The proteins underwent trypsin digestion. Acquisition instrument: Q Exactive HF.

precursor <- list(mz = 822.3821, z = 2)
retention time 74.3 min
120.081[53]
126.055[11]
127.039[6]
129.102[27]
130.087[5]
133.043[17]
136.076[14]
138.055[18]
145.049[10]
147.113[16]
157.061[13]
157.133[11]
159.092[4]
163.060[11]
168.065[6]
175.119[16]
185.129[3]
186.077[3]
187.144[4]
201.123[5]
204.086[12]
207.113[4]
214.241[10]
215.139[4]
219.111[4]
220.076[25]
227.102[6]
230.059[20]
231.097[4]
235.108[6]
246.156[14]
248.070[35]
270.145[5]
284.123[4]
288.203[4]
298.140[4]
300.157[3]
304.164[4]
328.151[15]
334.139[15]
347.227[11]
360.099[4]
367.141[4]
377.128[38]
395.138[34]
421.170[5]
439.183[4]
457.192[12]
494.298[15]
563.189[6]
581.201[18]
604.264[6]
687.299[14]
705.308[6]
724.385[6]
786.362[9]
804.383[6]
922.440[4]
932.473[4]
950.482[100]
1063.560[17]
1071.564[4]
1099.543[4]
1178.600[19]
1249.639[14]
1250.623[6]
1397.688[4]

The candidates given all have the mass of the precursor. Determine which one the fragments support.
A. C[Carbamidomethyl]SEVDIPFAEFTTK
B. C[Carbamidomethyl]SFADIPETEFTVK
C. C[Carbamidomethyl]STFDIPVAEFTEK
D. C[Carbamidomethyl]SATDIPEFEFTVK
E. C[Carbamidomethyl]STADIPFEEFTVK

B
The b and y ion matches total 2 for A, 11 for B, 2 for C, 4 for D and 4 for E.

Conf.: 99%
Fragment annotation: 120.081 imm. F, 129.102 y1-H2O, 130.087 y1-NH3, 133.043 a1, 147.113 y1, 201.123 internal-TV, 207.113 internal-SF-CO, 219.111 internal-FA, 220.076 a2, 227.102 internal-PE, 230.059 b2-H2O, 231.097 internal-ET, 235.108 internal-SF, 248.070 b2, 300.157 internal-ADI, 328.151 internal-PET, 334.139 internal-FAD, 347.227 y3, 367.141 a3, 377.128 b3-H2O, 395.138 b3, 421.170 internal-SFAD, 457.192 internal-PETE, 494.298 y4, 563.189 b5-H2O, 581.201 b5, 604.264 internal-PETEF, 705.308 internal-PETEFT, 724.385 y6, 932.473 y8-H2O, 950.482 y8, 1063.560 y9, 1178.600 y10, 1249.639 y11